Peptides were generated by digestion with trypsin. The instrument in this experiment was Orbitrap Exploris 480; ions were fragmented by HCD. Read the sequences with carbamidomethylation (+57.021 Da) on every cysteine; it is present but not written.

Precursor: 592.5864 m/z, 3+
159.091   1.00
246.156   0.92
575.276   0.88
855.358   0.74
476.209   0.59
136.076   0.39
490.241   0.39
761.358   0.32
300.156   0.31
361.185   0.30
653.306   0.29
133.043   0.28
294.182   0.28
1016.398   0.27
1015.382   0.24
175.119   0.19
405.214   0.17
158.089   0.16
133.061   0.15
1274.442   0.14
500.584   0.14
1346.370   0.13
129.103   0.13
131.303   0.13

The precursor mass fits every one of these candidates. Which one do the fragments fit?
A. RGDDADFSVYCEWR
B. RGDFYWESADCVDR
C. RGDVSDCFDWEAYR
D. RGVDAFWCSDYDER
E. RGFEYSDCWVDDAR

Option E.

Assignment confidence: 99%
Identified fragments:
133.043	imm(C(cam))
136.076	imm(Y)
159.091	imm(W)
175.119	y1
246.156	y2
361.185	y3
476.209	y4
490.241	b4
575.276	y5
653.306	b5
761.358	y6
855.358	b7
1015.382	b8